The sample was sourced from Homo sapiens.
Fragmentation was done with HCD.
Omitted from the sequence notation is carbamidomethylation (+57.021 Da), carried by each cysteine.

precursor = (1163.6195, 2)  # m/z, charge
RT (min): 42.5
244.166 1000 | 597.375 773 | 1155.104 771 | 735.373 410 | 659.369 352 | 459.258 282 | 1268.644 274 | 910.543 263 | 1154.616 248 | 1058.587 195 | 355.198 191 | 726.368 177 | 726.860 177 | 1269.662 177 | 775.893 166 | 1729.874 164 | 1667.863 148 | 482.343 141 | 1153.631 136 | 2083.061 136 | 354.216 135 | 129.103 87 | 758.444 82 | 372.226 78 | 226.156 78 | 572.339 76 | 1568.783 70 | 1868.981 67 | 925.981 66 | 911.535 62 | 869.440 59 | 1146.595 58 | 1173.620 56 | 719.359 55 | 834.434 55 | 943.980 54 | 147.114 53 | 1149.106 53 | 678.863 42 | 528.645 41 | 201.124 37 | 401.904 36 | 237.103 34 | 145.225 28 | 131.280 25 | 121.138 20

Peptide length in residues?
21 residues long.

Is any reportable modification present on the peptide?
No, nothing to report.

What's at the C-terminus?
Lysine (K)

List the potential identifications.
RLIVDEAINEDNSVVSLSQPK (very high)

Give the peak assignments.
y1 +K = 147.114; y2 +P = 244.166; y3 +Q = 372.226; y4 +S = 459.258; y5 +L = 572.339; y6 +S = 659.369; y7 +V = 758.444; y10 +NSV = 1058.587; y11 +D = 1173.620; y16 = 1729.874; b4 = 482.343; b5 +D = 597.375; b8 +EAI = 910.543; b10 +NE = 1153.631; b11 +D = 1268.644; b13^2+ +NS = 735.373; b14 +V = 1568.783; b15 +V = 1667.863; b15^2+ = 834.434; b19 = 2083.061; y1-18 = 129.103; y2-18 = 226.156; y3-18 = 354.216; y3-17 = 355.198; b13-18^2+ = 726.368; b13-17^2+ = 726.860; b14-18^2+ = 775.893; b16-17^2+ = 869.440; b17-17^2+ = 925.981; parent-18^2+ = 1154.616; parent-17^2+ = 1155.104; internal SL = 201.124